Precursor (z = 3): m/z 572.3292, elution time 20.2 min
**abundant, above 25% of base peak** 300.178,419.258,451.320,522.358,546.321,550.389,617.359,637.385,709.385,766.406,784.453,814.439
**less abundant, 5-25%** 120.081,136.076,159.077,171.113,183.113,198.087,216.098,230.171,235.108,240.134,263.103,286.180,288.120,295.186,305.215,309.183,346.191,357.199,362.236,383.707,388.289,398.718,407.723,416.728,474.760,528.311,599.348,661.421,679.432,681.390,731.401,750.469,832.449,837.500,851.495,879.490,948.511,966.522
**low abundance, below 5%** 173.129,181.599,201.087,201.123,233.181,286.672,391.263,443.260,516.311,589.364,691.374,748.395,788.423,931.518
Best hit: (+304.21)-NPTNTVFDAK(+304.21) (99%)
PTMs: a TMTpro tag on the N-terminus and a TMTpro tag on K10
Error: +6.5 ppm
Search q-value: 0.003
Measured neutral mass: 1713.966 Da
Peptide ends: one end was not made by the enzyme
Fragment ions: 120.081 = immonium F; 173.129 = int. TV-CO; 183.113 = int. TV-H2O; 198.087 = int. TN-H2O; 201.123 = int. TV; 216.098 = int. TN; 235.108 = int. FD-CO; 263.103 = int. FD; 305.215 = whole tag; 391.263 = a1; 419.258 = b1; 451.320 = y1; 516.311 = b2; 522.358 = y2; 589.364 = a3; 599.348 = b3-H2O; 617.359 = b3; 637.385 = y3; 731.401 = b4; 784.453 = y4; 814.439 = b5-H2O; 832.449 = b5; 931.518 = b6

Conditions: Species sampled: Mus musculus. The study develops a luminescence-based high-throughput assay for GLUT4 translocation and identifies a small-molecule insulin sensitizer that acts through Unc119 proteins, independently of PPAR. Proteomics samples were TMTpro 16-plex labelled, pooled and fractionated, so each run holds a mix of conditions. Sample conditions: multiplex: pooled TMTpro-16plex channels of mixed experimental conditions. Protease: trypsin. Run on Orbitrap Eclipse, fragmented with HCD.